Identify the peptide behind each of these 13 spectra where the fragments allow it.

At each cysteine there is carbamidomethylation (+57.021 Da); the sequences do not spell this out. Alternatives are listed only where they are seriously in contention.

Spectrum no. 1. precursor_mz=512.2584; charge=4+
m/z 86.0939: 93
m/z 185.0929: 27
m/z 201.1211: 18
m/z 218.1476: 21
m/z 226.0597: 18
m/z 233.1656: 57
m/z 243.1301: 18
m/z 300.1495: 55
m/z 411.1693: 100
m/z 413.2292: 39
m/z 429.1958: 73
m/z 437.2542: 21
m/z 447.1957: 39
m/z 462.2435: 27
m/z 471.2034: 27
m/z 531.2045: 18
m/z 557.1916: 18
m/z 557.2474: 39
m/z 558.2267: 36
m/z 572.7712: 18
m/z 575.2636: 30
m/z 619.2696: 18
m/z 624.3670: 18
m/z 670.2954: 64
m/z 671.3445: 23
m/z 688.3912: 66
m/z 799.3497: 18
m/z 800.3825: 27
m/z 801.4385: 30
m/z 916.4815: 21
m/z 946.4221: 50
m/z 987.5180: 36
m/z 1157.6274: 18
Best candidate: DPSQELEFIADILNQDAK
Est. probability: 0.90
Chemical formula: C89H140N22O33
Share of listed intensity explained: 34%
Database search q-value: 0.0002
Assigned peaks: 86.09: immonium L/I | 670.30: b6 | 946.42: b8 | 987.52: y9 | 801.44: y7 | 185.09: a2 | 671.34: y6-NH3 | 218.15: y2 | 916.48: y8 | 201.12: y2-NH3 | 799.35: b7

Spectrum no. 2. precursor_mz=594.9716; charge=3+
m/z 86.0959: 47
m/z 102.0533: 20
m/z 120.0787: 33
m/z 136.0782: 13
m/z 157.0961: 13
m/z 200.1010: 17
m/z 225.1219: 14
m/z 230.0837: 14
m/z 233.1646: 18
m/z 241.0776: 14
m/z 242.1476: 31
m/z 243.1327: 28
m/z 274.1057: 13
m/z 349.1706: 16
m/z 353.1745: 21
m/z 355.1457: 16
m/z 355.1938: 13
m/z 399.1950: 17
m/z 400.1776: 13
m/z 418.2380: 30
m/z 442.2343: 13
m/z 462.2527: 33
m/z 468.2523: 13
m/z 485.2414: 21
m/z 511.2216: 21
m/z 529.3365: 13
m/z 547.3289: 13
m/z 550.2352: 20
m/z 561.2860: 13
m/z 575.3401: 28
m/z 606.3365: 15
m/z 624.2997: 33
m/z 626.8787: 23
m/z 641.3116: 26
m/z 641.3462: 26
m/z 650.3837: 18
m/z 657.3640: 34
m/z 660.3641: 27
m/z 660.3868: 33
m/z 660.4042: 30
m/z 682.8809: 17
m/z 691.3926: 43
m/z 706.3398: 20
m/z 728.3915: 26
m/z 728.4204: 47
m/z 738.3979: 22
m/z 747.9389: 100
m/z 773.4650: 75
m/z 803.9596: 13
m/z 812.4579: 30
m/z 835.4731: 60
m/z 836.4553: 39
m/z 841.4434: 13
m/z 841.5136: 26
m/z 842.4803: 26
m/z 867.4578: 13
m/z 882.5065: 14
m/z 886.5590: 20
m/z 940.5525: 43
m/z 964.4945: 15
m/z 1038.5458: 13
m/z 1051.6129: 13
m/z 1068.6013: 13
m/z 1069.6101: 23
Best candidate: GVFLECLEPYILSDK
Est. probability: 0.99
Chemical formula: C82H127N17O25S
Share of listed intensity explained: 15%
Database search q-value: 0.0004
Assigned peaks: 86.10: immonium L/I | 120.08: immonium F | 462.25: y4 | 575.34: y5 | 738.40: y6 | 102.05: immonium E | 349.17: y3 | 964.49: y8 | 136.08: immonium Y | 157.10: b2

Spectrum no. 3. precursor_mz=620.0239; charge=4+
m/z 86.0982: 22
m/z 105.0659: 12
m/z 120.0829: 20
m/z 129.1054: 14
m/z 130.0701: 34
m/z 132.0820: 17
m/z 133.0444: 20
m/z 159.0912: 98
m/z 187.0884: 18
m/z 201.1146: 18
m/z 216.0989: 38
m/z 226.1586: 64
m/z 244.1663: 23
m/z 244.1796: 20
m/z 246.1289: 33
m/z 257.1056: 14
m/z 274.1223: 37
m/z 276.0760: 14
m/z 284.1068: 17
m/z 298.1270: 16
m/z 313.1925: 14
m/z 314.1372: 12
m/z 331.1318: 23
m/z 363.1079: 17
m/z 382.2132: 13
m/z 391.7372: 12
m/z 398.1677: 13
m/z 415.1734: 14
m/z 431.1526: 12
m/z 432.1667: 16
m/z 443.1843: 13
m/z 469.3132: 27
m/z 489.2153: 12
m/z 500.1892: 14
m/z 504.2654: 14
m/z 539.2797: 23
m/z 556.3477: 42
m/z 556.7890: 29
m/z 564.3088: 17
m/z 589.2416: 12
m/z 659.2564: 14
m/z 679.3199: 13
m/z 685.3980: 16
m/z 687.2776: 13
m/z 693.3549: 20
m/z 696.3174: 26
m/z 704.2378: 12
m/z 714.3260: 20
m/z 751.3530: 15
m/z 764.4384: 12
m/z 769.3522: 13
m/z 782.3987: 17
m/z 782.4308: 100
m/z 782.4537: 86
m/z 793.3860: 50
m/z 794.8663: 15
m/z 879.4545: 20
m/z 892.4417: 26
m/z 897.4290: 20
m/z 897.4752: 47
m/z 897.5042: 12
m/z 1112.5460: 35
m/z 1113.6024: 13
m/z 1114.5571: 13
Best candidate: WSWEDWSDCLSQDPESPKPK
Est. probability: 0.90
Chemical formula: C110H153N27O37S
Share of listed intensity explained: 38%
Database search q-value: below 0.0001
Assigned peaks: 782.43: y7 | 159.09: immonium W | 897.48: y8 | 556.35: y5 | 274.12: b2 | 1112.55: y10 | 556.79: y10 2+ | 469.31: y4 | 244.17: y2 | 86.10: immonium L/I | 879.45: y8-H2O | 133.04: immonium C(cam) | 685.40: y6 | 504.27: y9-H2O 2+ | 314.14: int(PES) | 489.22: int(CLSQ) | 589.24: b4 | 764.44: y7-H2O

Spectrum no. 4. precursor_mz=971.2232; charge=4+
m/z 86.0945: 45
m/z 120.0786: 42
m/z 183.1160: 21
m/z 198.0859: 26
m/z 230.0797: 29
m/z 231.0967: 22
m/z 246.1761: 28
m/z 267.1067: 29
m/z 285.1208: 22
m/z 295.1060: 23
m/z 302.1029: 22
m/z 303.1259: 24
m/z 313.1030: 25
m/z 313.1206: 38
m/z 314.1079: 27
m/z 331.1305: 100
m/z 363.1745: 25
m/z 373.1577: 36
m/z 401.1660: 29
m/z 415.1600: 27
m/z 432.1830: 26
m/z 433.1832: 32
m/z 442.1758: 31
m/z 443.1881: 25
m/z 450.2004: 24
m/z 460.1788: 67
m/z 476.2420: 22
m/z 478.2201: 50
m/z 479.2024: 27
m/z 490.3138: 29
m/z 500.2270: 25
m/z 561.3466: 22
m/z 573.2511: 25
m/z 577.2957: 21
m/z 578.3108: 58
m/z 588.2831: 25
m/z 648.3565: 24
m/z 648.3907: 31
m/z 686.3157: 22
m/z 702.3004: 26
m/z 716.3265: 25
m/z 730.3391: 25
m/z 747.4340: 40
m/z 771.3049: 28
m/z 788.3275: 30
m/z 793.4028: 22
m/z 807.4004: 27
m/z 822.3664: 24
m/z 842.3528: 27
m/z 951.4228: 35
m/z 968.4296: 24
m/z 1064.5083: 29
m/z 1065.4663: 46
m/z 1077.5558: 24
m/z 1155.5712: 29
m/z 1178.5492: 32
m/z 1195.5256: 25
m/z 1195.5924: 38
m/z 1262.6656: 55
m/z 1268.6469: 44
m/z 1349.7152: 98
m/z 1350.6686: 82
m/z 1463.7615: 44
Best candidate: VFINICHSPSIPPPADVTEEELLQMLEEDQAGFR
Est. probability: 0.60
Other contenders: something unlisted (0.40)
Assigned peaks: 578.31: y5 | 86.09: immonium L/I | 1268.65: b11 | 120.08: immonium F | 951.42: y8 | 1064.51: y9 | 1155.57: b10 | 807.40: b15-NH3 2+ | 1195.53: y10 | 822.37: y7

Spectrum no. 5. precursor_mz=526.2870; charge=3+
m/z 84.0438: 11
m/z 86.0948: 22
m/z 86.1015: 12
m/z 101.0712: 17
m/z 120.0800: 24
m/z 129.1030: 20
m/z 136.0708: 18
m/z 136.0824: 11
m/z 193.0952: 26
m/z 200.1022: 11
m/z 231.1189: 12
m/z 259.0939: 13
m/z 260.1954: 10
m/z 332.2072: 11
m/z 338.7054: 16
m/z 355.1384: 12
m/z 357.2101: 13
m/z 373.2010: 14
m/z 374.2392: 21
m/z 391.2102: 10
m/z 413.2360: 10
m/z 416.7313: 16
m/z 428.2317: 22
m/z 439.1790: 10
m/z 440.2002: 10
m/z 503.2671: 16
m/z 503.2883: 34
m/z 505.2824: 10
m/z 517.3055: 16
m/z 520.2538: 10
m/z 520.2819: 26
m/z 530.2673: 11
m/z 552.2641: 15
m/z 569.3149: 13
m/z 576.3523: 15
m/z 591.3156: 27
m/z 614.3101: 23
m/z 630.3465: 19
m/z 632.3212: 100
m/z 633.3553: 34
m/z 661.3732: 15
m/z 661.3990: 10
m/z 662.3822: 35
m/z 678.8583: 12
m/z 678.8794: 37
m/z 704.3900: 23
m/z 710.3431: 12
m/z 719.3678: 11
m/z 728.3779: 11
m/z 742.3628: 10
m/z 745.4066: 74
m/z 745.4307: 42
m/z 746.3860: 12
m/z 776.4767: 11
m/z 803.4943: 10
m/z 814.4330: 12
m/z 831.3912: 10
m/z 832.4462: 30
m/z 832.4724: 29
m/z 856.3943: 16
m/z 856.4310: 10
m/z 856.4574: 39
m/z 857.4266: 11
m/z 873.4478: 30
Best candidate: YKLDIAQLEENLK
Est. probability: 0.99
Chemical formula: C71H117N17O23
Share of listed intensity explained: 48%
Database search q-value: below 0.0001
Assigned peaks: 632.32: y5 | 745.41: y6 | 503.29: y4 | 633.36: b5 | 832.45: b7 | 873.45: y7 | 520.28: b4 | 704.39: b6 | 614.31: y5-H2O | 86.09: immonium L/I | 428.23: y7-H2O 2+ | 374.24: y3 | 129.10: y1-H2O | 101.07: immonium Q | 416.73: b7 2+ | 373.20: y6 2+ | 357.21: y3-NH3 | 814.43: b7-H2O | 728.38: y6-NH3 | 84.04: immonium E-H2O | 857.43: y7-NH3 isotope | 260.20: y2 | 856.43: y7-NH3 | 413.24: int(LDIA)

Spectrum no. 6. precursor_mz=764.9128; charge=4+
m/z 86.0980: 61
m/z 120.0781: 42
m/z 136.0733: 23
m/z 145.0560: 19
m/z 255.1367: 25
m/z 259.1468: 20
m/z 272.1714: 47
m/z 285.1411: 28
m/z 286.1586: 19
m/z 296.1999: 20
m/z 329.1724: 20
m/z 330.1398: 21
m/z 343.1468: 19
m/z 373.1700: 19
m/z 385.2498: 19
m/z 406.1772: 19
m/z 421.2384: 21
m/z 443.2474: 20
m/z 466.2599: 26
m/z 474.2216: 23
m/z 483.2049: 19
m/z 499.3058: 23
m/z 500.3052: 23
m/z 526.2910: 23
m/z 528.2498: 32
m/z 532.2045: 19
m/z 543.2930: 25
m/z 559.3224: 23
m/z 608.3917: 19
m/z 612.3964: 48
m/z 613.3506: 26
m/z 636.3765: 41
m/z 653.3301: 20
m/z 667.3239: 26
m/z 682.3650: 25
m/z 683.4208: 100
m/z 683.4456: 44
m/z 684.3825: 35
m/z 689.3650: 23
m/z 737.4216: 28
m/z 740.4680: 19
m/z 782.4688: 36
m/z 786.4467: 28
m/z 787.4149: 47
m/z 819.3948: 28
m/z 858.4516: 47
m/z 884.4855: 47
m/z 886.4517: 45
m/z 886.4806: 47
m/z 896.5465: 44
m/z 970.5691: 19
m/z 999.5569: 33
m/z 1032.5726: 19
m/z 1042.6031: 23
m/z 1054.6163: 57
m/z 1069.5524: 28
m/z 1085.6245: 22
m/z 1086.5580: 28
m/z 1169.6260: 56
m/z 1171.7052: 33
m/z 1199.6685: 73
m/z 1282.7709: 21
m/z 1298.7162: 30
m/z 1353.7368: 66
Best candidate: EREVVSSVLSLVNQYALDGTNVAINIPR
Est. probability: 0.90
Chemical formula: C133H222N38O44
Share of listed intensity explained: 37%
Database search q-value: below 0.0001
Assigned peaks: 683.42: y6 | 1199.67: b11 | 1353.74: y13 | 86.10: immonium L/I | 1054.62: y10 | 1169.63: y11 | 272.17: y2 | 886.45: b8 | 896.55: y8 | 999.56: b9 | 1298.72: b12 | 1086.56: b10 | 1069.55: b10-NH3 | 682.37: b6-H2O | 499.31: y4 | 136.07: immonium Y | 385.25: y3

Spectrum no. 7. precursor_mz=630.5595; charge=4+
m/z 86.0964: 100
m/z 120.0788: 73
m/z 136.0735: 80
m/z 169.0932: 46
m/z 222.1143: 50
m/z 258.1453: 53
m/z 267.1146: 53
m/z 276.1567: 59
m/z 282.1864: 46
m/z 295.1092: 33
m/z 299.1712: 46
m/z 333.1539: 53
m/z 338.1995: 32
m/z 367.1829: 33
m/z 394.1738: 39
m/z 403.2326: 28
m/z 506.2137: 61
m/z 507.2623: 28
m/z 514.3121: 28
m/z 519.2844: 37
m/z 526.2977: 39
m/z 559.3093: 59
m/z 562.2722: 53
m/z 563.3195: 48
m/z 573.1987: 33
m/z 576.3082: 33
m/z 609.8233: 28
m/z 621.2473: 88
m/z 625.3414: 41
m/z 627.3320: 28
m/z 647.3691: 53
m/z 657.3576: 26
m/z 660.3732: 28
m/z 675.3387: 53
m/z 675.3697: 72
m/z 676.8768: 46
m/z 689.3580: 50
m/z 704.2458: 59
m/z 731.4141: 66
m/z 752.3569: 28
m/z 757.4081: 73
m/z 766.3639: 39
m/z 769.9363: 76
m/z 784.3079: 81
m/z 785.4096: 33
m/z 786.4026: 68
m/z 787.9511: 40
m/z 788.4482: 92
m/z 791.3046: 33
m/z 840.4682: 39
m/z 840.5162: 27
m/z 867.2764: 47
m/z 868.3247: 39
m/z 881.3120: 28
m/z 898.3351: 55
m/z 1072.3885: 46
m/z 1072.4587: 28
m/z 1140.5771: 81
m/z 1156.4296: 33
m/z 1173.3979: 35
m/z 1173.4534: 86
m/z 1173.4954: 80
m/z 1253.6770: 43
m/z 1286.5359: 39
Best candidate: MYVPALIFGQLLTSSNYDDDEK
Est. probability: 0.99
Chemical formula: C113H171N25O38S
Share of listed intensity explained: 40%
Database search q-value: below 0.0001
Assigned peaks: 86.10: immonium L/I | 788.45: b7 | 621.25: y5 | 1173.45: y10 | 784.31: y6 | 136.07: immonium Y | 120.08: immonium F | 506.21: y4 | 276.16: y2 | 898.34: y7 | 258.15: y2-H2O | 267.11: a2 | 333.15: int(FGQ) | 562.27: b5 | 299.17: int(GQL) | 1072.39: y9 | 394.17: b3 | 1286.54: y11 | 1156.43: y10-NH3 | 295.11: b2 | 881.31: y7-NH3

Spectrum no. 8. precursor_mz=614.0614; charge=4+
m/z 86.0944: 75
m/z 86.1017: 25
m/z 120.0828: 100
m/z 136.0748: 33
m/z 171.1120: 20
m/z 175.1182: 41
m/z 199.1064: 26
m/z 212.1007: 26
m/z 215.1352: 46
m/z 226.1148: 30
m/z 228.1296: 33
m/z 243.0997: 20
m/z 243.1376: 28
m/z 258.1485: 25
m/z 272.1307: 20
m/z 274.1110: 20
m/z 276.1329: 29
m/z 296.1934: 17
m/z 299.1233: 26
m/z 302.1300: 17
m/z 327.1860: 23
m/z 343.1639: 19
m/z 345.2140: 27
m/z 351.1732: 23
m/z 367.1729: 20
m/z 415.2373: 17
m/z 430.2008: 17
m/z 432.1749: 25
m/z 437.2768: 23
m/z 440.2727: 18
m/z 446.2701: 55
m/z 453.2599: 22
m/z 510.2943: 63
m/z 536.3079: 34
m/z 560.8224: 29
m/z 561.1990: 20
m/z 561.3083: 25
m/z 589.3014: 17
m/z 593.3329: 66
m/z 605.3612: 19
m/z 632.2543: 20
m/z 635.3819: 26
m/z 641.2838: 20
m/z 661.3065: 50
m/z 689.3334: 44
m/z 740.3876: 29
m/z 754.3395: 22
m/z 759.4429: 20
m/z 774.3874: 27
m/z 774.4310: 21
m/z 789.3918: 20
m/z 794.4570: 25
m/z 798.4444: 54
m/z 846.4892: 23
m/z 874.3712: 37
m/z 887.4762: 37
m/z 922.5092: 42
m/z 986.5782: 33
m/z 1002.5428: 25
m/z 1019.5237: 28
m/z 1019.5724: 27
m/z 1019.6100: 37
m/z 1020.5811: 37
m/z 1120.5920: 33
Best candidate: ASDSAEAIEAFQLTPQQQHLIR
Est. probability: 0.90
Chemical formula: C106H169N31O36
Share of listed intensity explained: 27%
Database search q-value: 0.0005
Assigned peaks: 120.08: immonium F | 86.09: immonium L/I | 510.29: y8 2+ | 922.51: y7 | 175.12: y1 | 874.37: b9 | 560.82: y9 2+ | 1019.57: y8 | 794.46: y6 | 1002.54: y8-NH3 | 432.17: b5 | 453.26: y7-NH3 2+ | 632.25: b7

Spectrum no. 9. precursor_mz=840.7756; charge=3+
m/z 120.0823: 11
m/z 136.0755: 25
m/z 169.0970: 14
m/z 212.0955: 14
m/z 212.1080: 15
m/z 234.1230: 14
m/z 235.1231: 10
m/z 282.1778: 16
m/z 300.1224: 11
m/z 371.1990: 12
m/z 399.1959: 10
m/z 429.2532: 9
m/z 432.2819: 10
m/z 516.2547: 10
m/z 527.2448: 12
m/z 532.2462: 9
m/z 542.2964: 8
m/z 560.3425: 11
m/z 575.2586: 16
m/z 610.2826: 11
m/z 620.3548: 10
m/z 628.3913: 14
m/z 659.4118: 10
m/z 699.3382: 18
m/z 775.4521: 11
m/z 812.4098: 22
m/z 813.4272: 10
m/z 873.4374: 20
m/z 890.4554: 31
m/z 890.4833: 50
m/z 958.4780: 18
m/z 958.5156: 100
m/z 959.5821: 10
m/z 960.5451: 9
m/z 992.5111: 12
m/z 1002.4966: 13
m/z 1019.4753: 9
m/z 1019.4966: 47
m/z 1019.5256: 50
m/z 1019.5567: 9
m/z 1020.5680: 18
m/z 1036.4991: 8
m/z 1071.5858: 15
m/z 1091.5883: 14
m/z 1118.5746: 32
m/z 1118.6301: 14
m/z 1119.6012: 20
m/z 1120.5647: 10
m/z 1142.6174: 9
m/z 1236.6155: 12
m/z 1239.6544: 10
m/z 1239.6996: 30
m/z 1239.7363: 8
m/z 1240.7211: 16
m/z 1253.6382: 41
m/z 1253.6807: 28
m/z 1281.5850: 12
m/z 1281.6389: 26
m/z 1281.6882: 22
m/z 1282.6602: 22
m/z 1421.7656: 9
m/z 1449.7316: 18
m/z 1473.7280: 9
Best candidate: RLLSSAFDEVYPALPSDVQTAIK
Est. probability: 0.90
Chemical formula: C114H182N28O36
Share of listed intensity explained: 41%
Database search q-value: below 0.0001
Assigned peaks: 958.52: y9 | 1019.53: b9 | 890.48: b8 | 1118.57: b10 | 1239.70: y12 | 1281.64: b11 | 136.08: immonium Y | 873.44: y16 2+ | 1449.73: b13 | 1071.59: y10 | 1002.50: b9-NH3 | 527.24: int(PSDVQ) | 775.45: b7 | 560.34: y5 | 120.08: immonium F | 300.12: int(PSD) | 432.28: y4 | 659.41: y6 | 620.35: y12 2+

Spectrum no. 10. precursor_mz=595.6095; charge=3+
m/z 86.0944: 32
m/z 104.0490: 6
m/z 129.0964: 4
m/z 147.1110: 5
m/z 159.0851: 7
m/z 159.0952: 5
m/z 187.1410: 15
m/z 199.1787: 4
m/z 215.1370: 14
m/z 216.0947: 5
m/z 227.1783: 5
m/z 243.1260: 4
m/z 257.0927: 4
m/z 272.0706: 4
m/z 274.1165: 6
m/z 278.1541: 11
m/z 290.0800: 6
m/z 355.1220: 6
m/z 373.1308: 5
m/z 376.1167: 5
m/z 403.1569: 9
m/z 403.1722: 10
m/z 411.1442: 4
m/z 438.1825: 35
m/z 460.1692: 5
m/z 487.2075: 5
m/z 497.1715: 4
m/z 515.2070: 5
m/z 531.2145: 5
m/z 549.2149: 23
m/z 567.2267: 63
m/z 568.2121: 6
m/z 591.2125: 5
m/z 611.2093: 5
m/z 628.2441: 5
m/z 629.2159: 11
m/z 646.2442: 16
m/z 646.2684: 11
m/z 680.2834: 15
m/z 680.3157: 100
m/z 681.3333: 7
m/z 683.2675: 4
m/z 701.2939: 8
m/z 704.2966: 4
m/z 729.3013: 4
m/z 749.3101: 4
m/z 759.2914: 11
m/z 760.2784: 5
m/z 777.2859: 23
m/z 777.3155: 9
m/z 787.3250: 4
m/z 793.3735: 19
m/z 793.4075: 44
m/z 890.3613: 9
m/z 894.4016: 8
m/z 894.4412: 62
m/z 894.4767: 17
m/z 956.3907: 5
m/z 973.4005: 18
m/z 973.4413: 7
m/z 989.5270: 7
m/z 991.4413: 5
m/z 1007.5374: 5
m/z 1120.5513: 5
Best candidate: WSQEDMLTLLECMK picked at isotope +1
Est. probability: 0.90
Chemical formula: C76H122N18O25S3
Share of listed intensity explained: 67%
Assigned peaks: 680.32: y5 | 567.23: y4 | 894.44: y7 | 793.41: y6 | 438.18: y3 | 86.09: immonium L/I | 777.29: b6 | 549.21: y4-H2O | 973.40: b8-H2O | 646.24: b5 | 215.14: int(LT) | 629.22: b5-NH3 | 759.29: b6-H2O | 278.15: y2 | 890.36: b7 | 989.53: y8-H2O | 290.08: int(EC) | 274.12: b2 | 1120.55: y9-H2O | 460.17: int(SQED) | 531.21: b4 | 628.24: b5-H2O | 376.12: int(EDM) | 1007.54: y8 | 147.11: y1 | 272.07: int(EC-H2O)

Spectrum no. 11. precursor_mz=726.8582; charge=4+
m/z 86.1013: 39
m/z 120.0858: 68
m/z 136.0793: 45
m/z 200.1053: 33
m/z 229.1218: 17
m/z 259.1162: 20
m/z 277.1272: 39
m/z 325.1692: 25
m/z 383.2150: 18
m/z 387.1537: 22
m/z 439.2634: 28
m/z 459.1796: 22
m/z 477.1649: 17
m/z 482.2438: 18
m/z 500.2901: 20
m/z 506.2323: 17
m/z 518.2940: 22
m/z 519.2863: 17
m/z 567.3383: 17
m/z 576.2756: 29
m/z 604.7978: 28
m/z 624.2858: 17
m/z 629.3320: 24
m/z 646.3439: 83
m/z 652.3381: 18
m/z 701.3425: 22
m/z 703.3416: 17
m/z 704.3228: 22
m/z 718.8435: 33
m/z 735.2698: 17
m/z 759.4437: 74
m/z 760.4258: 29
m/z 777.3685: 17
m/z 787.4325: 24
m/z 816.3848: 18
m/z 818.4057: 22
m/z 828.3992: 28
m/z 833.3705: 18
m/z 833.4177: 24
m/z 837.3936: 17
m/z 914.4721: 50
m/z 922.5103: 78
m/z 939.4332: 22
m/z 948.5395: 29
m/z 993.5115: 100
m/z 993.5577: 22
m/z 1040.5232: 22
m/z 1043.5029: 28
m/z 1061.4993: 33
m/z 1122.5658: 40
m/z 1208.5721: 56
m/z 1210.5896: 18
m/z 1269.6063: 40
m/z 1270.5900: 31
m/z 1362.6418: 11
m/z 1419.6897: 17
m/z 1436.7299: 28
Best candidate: EDSYKPIVEFIDAQFEAYLQEELK
Est. probability: 0.90
Chemical formula: C134H198N28O44
Share of listed intensity explained: 34%
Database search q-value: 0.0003
Assigned peaks: 993.51: y8 | 646.34: y5 | 1208.57: b10 | 914.47: b8-H2O | 1122.57: y9 | 1061.50: b9 | 718.84: b12 2+ | 604.80: b10 2+ | 1043.50: b9-H2O | 833.42: b7 | 387.15: int(QEE) | 818.41: b14 2+ | 652.34: b11-H2O 2+ | 816.38: b7-NH3 | 477.16: b4-H2O | 1419.69: b12-NH3

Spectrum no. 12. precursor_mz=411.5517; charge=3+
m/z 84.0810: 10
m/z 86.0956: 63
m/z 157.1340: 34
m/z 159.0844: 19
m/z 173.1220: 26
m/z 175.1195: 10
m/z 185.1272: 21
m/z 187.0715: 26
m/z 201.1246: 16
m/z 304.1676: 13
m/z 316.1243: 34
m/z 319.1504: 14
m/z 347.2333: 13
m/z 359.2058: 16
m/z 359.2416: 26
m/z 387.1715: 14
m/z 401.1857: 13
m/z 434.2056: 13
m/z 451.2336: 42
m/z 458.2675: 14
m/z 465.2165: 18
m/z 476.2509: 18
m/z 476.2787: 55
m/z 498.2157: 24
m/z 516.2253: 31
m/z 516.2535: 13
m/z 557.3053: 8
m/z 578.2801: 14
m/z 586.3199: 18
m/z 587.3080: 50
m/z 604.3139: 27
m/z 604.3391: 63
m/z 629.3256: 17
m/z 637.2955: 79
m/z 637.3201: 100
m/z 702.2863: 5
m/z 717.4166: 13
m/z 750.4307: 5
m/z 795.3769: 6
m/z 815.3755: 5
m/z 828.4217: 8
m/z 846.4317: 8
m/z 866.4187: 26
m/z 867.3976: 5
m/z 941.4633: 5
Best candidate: SLGEEIQESLK
Est. probability: 0.99
Chemical formula: C52H89N13O21
Share of listed intensity explained: 38%
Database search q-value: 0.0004
Assigned peaks: 604.34: y5 | 86.10: immonium L/I | 476.28: y4 | 587.31: y5-NH3 | 516.23: b5 | 498.22: b5-H2O | 586.32: y5-H2O | 629.33: b6 | 201.12: b2 | 359.21: y6 2+ | 458.27: y4-H2O | 347.23: y3 | 717.42: y6 | 84.08: immonium K-NH3

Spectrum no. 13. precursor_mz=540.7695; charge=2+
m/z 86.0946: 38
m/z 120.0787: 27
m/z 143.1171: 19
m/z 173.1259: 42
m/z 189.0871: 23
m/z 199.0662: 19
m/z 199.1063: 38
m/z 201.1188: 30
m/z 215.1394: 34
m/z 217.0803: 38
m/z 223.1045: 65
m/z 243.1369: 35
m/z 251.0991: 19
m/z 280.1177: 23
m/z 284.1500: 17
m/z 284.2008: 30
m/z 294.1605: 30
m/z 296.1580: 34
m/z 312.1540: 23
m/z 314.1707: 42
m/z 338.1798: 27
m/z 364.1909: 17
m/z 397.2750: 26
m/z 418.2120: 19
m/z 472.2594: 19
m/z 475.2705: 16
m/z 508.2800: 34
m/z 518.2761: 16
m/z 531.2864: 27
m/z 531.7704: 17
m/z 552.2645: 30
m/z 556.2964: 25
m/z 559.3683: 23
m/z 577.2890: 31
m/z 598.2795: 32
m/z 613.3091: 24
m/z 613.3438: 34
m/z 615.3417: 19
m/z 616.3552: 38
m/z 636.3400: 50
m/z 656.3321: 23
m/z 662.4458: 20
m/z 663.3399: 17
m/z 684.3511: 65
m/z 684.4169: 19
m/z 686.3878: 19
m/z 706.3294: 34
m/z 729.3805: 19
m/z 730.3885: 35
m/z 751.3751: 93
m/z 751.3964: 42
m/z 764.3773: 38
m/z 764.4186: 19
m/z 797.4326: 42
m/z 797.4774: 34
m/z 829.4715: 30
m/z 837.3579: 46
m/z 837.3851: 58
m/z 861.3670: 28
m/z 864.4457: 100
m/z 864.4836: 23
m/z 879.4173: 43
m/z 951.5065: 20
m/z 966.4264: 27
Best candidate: DTIDQGLYR
Est. probability: 0.99
Chemical formula: C46H73N13O17
Share of listed intensity explained: 23%
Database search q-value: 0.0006
Assigned peaks: 864.45: y7 | 751.38: y6 | 636.34: y5 | 86.09: immonium L/I | 217.08: b2 | 508.28: y4 | 338.18: y2 | 189.09: a2 | 312.15: b3-H2O | 199.07: b2-H2O | 531.77: p-H2O 2+

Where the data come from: The biological material was derived from Homo sapiens. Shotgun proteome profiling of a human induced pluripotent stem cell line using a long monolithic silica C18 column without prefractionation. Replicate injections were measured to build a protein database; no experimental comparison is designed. Digestion was done with trypsin. Measurements were performed with TripleTOF 5600 as the instrument.